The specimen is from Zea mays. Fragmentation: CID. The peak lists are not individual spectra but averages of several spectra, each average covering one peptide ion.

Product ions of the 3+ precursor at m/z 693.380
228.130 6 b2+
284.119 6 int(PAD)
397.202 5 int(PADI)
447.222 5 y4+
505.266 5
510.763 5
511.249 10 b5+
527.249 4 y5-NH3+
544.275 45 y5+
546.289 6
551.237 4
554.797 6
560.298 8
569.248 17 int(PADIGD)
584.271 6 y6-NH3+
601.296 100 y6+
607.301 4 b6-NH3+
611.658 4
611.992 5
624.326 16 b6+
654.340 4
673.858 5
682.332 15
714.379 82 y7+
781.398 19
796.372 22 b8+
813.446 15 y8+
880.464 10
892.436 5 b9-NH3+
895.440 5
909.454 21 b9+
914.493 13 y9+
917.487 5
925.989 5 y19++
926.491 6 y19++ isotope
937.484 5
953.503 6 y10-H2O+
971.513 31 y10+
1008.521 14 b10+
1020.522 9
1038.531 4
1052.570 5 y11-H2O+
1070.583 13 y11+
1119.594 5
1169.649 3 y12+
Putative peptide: INPADIGDIVVGTVLGPGSQR 0.99
Elemental formula: C90H152N26O30
Matched intensity: 78%
Order not shown by the fragments: I1-N2, P3-D5, G7-D8, G18-R21